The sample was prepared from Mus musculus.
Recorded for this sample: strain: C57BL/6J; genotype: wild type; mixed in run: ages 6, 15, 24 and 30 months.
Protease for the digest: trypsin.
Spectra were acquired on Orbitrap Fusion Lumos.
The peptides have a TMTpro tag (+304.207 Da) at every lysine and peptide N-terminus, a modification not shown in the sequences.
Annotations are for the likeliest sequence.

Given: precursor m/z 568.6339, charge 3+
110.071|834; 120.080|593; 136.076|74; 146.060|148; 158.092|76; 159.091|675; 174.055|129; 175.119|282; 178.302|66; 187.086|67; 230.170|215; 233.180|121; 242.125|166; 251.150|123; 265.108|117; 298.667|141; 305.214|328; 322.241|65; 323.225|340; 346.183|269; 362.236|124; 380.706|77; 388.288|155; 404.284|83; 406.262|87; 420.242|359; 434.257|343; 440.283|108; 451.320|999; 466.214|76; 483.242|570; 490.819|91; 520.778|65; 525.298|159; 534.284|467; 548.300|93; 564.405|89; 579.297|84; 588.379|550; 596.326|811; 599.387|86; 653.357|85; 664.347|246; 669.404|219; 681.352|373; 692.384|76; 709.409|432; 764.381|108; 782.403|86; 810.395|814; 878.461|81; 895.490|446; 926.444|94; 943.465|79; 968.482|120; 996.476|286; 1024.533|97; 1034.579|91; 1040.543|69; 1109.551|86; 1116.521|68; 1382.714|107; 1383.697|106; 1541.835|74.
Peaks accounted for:
175.119	y_1
346.183	y_3
483.242	y_4
242.125	y_4++
596.326	y_5
298.667	y_5++
709.409	y_6
895.490	y_7
1024.533	y_8
158.092	y_1-NH3
466.214	y_4-NH3
579.297	y_5-NH3
692.384	y_6-NH3
878.461	y_7-NH3
110.071	imm. H
120.080	imm. F
159.091	imm. W
305.214	whole tag
Top candidate: NNFEWILHGNR
Conf.: very high
Chemical formula: C71[13C]7H115N21[15N]2O20 | Theoretical neutral mass: 1702.8864 Da | Precursor error: -3.8 ppm | Bonds covered: 7 of 10 | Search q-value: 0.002 | From protein: Zinc finger CCCH-type antiviral protein 1 (Zc3hav1, Q3UPF5) | Observed mass: 1702.880 Da